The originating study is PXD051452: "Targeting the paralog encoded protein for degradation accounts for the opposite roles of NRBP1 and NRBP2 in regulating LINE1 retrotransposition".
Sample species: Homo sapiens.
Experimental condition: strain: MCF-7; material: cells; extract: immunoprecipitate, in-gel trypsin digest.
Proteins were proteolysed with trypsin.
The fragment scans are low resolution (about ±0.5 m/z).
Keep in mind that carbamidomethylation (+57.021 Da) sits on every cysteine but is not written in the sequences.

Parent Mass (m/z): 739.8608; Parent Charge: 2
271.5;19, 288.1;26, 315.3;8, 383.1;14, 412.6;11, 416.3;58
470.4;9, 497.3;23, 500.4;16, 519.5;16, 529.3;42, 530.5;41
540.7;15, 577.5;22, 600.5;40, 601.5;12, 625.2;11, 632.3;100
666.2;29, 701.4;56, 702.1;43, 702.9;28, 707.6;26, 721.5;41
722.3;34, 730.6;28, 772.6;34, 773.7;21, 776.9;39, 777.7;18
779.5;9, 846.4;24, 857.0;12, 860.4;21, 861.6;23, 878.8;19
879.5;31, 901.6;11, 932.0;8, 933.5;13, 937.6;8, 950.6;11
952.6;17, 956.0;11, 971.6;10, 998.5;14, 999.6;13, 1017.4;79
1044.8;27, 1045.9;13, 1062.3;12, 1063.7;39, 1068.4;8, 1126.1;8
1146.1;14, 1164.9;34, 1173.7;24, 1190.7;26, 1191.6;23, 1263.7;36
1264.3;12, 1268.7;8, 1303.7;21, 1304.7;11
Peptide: unknown
Observed mass: 1477.707 Da